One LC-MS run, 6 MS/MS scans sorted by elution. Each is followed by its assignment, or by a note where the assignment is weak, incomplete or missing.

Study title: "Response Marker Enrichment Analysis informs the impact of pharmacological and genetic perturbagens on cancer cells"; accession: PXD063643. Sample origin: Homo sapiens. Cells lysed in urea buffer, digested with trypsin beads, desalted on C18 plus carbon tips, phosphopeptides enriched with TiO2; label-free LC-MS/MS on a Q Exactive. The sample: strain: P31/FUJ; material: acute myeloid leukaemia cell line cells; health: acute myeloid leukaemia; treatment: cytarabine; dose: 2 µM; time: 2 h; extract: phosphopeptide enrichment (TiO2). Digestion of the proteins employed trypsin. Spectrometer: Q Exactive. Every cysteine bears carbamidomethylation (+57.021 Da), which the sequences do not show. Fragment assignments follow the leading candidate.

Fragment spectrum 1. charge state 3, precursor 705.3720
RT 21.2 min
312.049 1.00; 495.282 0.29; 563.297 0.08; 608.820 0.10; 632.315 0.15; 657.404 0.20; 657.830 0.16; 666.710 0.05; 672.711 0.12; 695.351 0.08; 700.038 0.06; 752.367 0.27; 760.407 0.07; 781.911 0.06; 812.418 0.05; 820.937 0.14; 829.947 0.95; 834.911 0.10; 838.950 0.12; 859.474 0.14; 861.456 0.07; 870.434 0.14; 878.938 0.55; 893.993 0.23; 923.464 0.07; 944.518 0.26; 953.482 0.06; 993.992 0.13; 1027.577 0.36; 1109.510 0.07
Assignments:
657.404: y6+
859.474: y8+
1027.577: y10+
878.938: y16++
834.911: b15++
829.947: y16-H3PO4++
870.434: y16-NH3++
893.993: y17-H3PO4++
944.518: y18-H3PO4++
495.282: b9-H3PO4++
672.711: precursor-H3PO4+++
563.297: internal PPRPD
Proposed peptides:
1. KTKPPRPDS[+79.9663]PATTPNISVK [90%]

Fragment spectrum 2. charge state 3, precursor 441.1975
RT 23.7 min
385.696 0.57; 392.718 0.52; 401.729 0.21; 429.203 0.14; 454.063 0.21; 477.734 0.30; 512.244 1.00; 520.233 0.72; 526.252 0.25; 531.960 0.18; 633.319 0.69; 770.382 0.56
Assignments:
520.233: y4+
633.319: y5+
770.382: y6+
385.696: y6++
429.203: y7++
477.734: y8++
512.244: y9-H3PO4++
Proposed peptides:
1. SLS[+79.9663]PSHLTEDR [98%]

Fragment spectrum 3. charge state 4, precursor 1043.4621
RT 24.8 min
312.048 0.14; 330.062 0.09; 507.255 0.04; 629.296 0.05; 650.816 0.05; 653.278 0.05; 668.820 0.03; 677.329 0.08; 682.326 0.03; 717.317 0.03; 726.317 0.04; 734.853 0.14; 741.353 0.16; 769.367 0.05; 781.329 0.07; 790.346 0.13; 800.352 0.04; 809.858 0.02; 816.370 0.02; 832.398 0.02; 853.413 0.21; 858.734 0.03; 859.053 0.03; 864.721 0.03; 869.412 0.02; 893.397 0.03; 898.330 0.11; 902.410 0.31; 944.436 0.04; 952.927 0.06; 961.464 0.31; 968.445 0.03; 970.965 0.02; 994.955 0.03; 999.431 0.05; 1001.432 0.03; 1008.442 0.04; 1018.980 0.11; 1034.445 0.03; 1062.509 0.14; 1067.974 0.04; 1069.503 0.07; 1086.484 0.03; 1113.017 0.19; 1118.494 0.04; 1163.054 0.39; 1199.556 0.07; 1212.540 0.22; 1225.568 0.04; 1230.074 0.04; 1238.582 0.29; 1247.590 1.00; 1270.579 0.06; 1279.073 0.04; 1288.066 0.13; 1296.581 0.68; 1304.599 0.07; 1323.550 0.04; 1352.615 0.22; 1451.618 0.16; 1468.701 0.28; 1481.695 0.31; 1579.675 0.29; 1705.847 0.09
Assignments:
507.255: y5+
961.464: y9+
1062.509: y10+
650.816: y12++
1468.701: y14+
734.853: y14++
902.410: y17++
952.927: y18++
1067.974: y20++
1118.494: y21++
1212.540: y23++
1296.581: y25++
864.721: y25+++
898.330: b7+
1323.550: b11+
1451.618: b12+
726.317: b12++
1579.675: b13+
790.346: b13++
944.436: y9-NH3+
769.367: y15-H3PO4++
809.858: y15-NH3++
1705.847: y17-H3PO4+
853.413: y17-H3PO4++
893.397: y17-H2O++
968.445: y19-H3PO4++
1008.442: y19-H2O++
1069.503: y21-H3PO4++
1113.017: y22-H3PO4++
1247.590: y25-H3PO4++
1288.066: y25-NH3++
800.352: b7-H3PO4+
1225.568: b11-H3PO4+
653.278: b11-H2O++
677.329: b12-H3PO4++
717.317: b12-H2O++
1481.695: b13-H3PO4+
741.353: b13-H3PO4++
781.329: b13-H2O++
1018.980: precursor-H3PO4++++
Proposed peptides:
1. T[+79.9663]QSEESRPQSLQQPATSTTETPAS[+79.9663]PAHTTPQTQSTSGR [40%]
2. TQS[+79.9663]EESRPQSLQQPATSTTETPAS[+79.9663]PAHTTPQTQSTSGR [25%]
3. TQSEES[+79.9663]RPQSLQQPATSTTETPAS[+79.9663]PAHTTPQTQSTSGR [20%]
4. other [15%]
The doubt is over which residue is modified.

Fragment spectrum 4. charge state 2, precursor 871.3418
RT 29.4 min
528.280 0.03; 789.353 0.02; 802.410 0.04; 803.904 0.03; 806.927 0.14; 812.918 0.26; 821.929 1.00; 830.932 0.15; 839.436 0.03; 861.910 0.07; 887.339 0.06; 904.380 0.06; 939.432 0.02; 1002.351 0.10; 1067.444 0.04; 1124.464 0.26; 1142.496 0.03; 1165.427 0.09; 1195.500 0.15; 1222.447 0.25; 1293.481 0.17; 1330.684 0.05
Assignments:
887.339: y7+
1002.351: y8+
1165.427: y9+
1222.447: y10+
1293.481: y11+
528.280: y5-H3PO4+
789.353: y7-H3PO4+
904.380: y8-H3PO4+
1067.444: y9-H3PO4+
1124.464: y10-H3PO4+
1195.500: y11-H3PO4+
Proposed peptides:
1. AETFAGYDCTNS[+79.9663]PTK [75%]
2. AETFAGYDCTNSPT[+79.9663]K [10%]
3. other [15%]
The doubt is over which residue is modified.

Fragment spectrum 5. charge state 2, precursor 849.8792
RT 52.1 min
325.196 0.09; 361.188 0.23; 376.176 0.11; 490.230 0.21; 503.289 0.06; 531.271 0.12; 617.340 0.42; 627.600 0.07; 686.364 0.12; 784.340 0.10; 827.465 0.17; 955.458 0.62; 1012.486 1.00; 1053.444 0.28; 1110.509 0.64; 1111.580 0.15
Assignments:
617.340: y5+
784.340: y6+
1053.444: y9+
361.188: b3+
490.230: b4+
686.364: y6-H3PO4+
955.458: y9-H3PO4+
1012.486: y10-H3PO4+
Proposed peptides:
1. NVFEVGPGDS[+79.9663]PTFPR [90%]

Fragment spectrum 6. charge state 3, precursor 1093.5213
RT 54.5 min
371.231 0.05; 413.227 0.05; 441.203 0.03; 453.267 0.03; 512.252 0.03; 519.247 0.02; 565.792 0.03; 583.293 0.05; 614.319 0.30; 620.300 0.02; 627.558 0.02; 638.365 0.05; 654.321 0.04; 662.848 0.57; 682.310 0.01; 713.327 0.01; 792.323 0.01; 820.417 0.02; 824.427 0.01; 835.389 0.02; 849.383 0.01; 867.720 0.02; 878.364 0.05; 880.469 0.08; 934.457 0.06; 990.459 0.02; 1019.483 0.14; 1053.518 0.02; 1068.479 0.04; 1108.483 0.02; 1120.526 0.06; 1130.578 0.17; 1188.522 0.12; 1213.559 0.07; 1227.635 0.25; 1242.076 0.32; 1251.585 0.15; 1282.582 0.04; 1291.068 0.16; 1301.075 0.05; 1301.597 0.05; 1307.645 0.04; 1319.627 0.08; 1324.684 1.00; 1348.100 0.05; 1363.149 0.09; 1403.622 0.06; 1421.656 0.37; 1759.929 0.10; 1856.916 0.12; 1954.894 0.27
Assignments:
519.247: y4+
620.300: y5+
820.417: y7+
934.457: y8+
1130.578: y10+
565.792: y10++
1227.635: y11+
614.319: y11++
1324.684: y12+
662.848: y12++
1759.929: y16+
880.469: y16++
1307.645: y12-NH3+
1319.627: y24-NH3++
1421.656: b13-H3PO4+
1856.916: b17-H3PO4+
Proposed peptides:
1. S[+79.9663]LTEISTDFDRSSPPLQPPPVNSLTTENR [45%]
2. SLTEISTDFDRSS[+79.9663]PPLQPPPVNSLTTENR [15%]
3. SLTEIS[+79.9663]TDFDRSSPPLQPPPVNSLTTENR [10%]
4. SLT[+79.9663]EISTDFDRSSPPLQPPPVNSLTTENR [10%]
5. other [20%]
The doubt is over which residue is modified.